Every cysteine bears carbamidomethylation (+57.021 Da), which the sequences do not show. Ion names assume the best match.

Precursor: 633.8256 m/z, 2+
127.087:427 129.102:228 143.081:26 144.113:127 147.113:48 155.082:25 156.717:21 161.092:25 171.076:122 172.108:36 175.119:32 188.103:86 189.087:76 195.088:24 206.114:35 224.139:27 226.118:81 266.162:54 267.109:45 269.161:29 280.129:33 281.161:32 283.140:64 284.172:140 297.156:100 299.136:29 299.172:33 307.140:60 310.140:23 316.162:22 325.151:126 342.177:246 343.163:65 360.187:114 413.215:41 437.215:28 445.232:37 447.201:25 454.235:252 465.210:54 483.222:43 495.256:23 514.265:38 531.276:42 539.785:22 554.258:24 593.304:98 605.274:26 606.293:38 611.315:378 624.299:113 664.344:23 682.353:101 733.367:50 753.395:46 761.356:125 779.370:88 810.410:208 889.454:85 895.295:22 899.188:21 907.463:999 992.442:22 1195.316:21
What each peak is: 127.09 -> internal PG-CO, 129.10 -> y1-H2O, 143.08 -> internal AA, 147.11 -> y1, 155.08 -> internal PG, 161.09 -> a2, 171.08 -> b2-H2O, 189.09 -> b2, 226.12 -> internal PGA, 266.16 -> y2-H2O, 267.11 -> internal EH, 269.16 -> internal K[Carbamyl]P, 284.17 -> y2, 297.16 -> internal PGAA, 342.18 -> b3-H2O, 343.16 -> b3-NH3, 360.19 -> b3, 413.22 -> y3, 445.23 -> y9-H2O++, 454.24 -> y9++, 465.21 -> internal PTEH, 495.26 -> internal PGAAPT, 514.27 -> b5, 531.28 -> y10-NH3++, 539.79 -> y10++, 593.30 -> y5-H2O, 611.32 -> y5, 664.34 -> y6-H2O, 682.35 -> y6, 753.40 -> b8, 810.41 -> y8, 889.45 -> y9-H2O, 907.46 -> y9
Top hit: STK[Carbamyl]PGAAPTEHK, medium; else [Carbamyl]-STKPGAAPTEHK, very low
Positional isomers that this scan does not fully resolve.
Protein match: Cell cycle and apoptosis regulator protein 2 (CCAR2, Q8N163)
Residues: 789-800

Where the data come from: Sample origin: Homo sapiens. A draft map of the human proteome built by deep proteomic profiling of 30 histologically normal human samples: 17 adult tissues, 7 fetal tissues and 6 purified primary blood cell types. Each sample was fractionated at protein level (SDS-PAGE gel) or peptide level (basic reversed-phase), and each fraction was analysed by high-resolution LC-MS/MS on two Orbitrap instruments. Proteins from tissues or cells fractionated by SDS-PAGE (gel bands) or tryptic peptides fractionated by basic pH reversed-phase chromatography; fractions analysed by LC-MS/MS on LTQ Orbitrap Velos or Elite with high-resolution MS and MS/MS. Sample details: clinical group: histologically normal; time: adult; material: monocytes; extract: basic reversed-phase peptide fractionation; method: basic reversed-phase fractionation, LTQ Orbitrap Elite; fraction: 07. Peptides were produced with trypsin as the protease. Method used for fragmentation: HCD.